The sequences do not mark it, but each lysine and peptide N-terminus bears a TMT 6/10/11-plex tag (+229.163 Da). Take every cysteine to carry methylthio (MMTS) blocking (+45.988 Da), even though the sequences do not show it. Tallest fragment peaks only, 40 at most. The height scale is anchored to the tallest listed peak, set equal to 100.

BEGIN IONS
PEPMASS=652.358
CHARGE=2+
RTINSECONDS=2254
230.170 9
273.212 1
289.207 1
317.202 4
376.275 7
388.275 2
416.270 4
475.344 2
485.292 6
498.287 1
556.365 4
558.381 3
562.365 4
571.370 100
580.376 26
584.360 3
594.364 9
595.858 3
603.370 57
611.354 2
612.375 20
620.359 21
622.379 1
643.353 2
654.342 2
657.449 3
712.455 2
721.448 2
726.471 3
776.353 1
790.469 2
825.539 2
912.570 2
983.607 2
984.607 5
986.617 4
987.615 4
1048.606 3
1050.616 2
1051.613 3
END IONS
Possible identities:
  SVS[Phospho]VM[Oxidation]VK [99%]
Formula: C48[13C]8H101N10[15N]2O18PS
Monoisotopic mass: 1302.7024 Da
Backbone bonds with an ion: 6 of 6
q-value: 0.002
Source protein: Titin (Ttn, A2ASS6)
Residues: 30919-30925
Protein's organism: Mus musculus
Neutral mass: 1302.701 Da
Stretches of unproven order: none
Explained peaks: {"precursor-H3PO4 2+": 603.370, "precursor-CH4SO 2+": 620.359, "intact tag": 230.170, "y1": 376.275, "b3-H3PO4": 485.292, "b1": 317.202, "b2": 416.270, "y3-CH4SO": 558.381, "b4-H3PO4": 584.360, "y4-CH4SO": 657.449, "precursor-H2O 2+": 643.353, "a2": 388.275, "y2": 475.344, "y4": 721.448, "y5-H3PO4": 790.469, "a1": 289.207, "y3": 622.379}

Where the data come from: Sampled organism(s): Mus musculus. The sample: strain: C57BL/6J; material: quadriceps muscle; extract: TiO2 phosphopeptide enrichment (acetyl-lysine flow-through); sex: female; mixed groups: young, aged, aged + Corylin, pooled reference. The protein sample was treated with trypsin for digestion. The spectra were recorded on Orbitrap Fusion Lumos.